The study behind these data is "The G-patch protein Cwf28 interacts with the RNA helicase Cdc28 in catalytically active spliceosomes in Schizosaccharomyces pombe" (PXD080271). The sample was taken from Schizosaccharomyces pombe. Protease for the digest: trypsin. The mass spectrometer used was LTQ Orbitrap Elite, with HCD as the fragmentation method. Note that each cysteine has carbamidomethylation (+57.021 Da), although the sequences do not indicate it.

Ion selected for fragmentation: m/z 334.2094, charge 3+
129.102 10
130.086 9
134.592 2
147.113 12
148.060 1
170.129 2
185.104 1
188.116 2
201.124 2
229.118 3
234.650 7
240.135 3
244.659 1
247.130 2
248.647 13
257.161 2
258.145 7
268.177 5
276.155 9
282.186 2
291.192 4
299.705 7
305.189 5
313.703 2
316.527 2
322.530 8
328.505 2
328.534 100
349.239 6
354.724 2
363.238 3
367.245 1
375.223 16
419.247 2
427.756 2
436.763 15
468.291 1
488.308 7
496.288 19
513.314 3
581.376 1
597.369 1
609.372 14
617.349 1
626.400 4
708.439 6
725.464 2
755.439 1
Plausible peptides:
- KRVEIVEK (99%)
Mods: none | Mass error: -1.3 ppm | Backbone bonds with an ion: 6 of 7 | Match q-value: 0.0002 | Neutral mass: 999.606 Da
Labelled peaks: y1-H2O+ = 129.102; y1-NH3+ = 130.086; b2-NH3++ = 134.592; y1+ = 147.113; y3++ = 188.116; int(VE-CO) = 201.124; int(VE) = 229.118; y4++ = 244.659; b4-NH3++ = 248.647; b4++ = 257.161; y2-H2O+ = 258.145; b2-NH3+ = 268.177; y2+ = 276.155; b5-NH3++ = 305.189; b5++ = 313.703; precursor-NH3+++ = 328.534; b6-NH3++ = 354.724; b6++ = 363.238; b3-NH3+ = 367.245; y3+ = 375.223; b7-NH3++ = 419.247; b7++ = 427.756; y7++ = 436.763; y4+ = 488.308; b4-NH3+ = 496.288; b4+ = 513.314; b5-NH3+ = 609.372; y5+ = 617.349; b5+ = 626.400; b6-NH3+ = 708.439; b6+ = 725.464